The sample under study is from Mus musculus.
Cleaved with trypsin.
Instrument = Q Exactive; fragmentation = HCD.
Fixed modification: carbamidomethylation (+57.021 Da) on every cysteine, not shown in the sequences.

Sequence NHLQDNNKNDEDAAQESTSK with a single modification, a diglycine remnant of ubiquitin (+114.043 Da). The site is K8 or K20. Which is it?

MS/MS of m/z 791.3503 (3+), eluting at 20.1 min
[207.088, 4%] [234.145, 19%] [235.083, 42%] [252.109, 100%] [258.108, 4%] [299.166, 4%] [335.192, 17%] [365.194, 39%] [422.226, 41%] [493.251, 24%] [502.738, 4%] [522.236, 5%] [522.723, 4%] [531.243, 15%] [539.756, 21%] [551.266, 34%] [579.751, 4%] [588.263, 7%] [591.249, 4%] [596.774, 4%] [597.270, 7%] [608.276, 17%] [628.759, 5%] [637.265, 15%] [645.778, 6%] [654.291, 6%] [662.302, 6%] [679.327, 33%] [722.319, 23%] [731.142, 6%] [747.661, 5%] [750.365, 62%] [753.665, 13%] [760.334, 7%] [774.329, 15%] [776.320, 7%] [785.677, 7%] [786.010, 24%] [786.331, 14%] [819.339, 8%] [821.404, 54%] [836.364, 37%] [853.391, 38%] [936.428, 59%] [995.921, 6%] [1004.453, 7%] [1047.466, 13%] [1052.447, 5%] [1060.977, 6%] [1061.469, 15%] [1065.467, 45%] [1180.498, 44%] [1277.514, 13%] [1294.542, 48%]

Compatible with y7 at 750.365, y8 at 821.404 and y9 at 936.428: K8. Not compatible: K20. Modified at K8: NHLQDNNK(+114.04)NDEDAAQESTSK.

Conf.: 99%
What each peak is:
234.145	y2
235.083	b2-NH3
252.109	b2
258.108	internal QE
335.192	y3
365.194	b3
422.226	y4
493.251	b4
531.243	b8-NH3 2+
539.756	b8 2+
551.266	y5
588.263	b9-NH3 2+
591.249	b5-NH3
596.774	b9 2+
608.276	b5
645.778	b10-NH3 2+
654.291	b10 2+
662.302	y6-NH3
679.327	y6
722.319	b6
750.365	y7
760.334	y13-NH3 2+
776.320	b12 2+
785.677	p-NH3 3+
819.339	b7-NH3
821.404	y8
836.364	b7
936.428	y9
995.921	y17-NH3 2+
1047.466	y10-H2O
1052.447	y18-NH3 2+
1060.977	y18 2+
1061.469	b8-NH3
1065.467	y10
1180.498	y11
1277.514	y12-NH3
1294.542	y12